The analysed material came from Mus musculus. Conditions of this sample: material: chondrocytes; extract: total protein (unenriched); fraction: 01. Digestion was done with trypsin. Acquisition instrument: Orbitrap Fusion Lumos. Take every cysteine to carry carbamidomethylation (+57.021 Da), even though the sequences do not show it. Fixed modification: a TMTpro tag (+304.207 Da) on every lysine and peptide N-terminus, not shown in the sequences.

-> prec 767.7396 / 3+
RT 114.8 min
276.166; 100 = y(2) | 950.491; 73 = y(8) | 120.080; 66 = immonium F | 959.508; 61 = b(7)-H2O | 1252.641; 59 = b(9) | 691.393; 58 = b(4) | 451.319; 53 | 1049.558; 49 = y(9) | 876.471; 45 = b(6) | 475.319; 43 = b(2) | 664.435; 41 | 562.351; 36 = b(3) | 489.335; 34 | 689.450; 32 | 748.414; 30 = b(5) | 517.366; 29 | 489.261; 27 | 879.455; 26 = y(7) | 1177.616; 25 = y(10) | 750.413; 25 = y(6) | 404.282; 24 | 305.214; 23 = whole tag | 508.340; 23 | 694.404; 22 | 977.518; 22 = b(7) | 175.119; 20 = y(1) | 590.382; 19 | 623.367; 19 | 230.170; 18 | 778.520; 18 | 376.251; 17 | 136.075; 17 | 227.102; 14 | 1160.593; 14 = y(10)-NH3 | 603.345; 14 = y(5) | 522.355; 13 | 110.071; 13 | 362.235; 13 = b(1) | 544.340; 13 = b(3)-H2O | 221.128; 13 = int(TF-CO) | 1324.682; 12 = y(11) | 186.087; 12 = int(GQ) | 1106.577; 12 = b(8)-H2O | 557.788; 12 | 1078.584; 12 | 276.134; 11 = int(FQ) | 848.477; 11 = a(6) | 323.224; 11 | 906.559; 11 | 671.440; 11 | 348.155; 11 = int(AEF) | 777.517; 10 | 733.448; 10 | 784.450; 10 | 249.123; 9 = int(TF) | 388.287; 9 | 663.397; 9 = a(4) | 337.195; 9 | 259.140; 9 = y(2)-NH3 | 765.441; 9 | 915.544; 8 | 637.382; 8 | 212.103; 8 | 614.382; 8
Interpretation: GLSEGQTFQVAEFIVDTR
Chance of being right: 0.99
Other contenders: none close
Mods: only the fixed ones; Chemical formula: C96[13C]7H162N24[15N]2O33; Calculated monoisotopic mass: 2300.1973 Da; Matched intensity: 62%; Bonds covered: 15 of 17; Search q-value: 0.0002; From protein: Filamin-C (Flnc, Q8VHX6); Location: 2051-2068
Probable second peptide in the scan: VIFLEDDDIAAVADGK [z=3] - y(1) at 451.319; y(2) at 508.340; b(2) at 517.366; y(3) at 623.367; b(3) at 664.435; y(4) at 694.404; b(4) at 777.517; b(5) at 906.559